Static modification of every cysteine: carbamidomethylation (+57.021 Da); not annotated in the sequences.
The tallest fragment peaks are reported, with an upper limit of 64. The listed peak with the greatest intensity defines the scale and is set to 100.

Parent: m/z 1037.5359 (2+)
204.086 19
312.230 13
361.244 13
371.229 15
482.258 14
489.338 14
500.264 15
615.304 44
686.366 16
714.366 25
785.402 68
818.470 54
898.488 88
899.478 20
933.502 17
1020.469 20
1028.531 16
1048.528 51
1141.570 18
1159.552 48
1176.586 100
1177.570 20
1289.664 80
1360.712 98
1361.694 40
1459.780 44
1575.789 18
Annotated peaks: 361.244 y3, 489.338 y4, 818.470 y7, 933.502 y8, 1048.528 y9, 1176.586 y10, 1289.664 y11, 1360.712 y12, 1459.780 y13, 371.229 b3, 500.264 b4, 615.304 b5, 714.366 b6, 785.402 b7, 898.488 b8, 1141.570 b10, 1159.552 y10-NH3, 482.258 b4-H2O, 1028.531 parent-H2O 2+
Top hit: KLEEDVAIQDDSNQKLTK
Confidence in the match: 0.99
Could also be: none in contention
PTMs: none; Monoisotopic mass: 2073.0590 Da; Matched intensity: 83%; Bond coverage: 11 of 17; Source protein: Myosin motor domain-containing protein (DPMN_026642, A0A9D4RDQ0); Location: 875-892; Organism: Dreissena polymorpha; Precursor neutral mass: 2073.057 Da

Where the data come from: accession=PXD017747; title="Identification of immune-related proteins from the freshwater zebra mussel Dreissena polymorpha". organism=Dreissena polymorpha. Proteolysis: trypsin. Spectra from Q Exactive HF.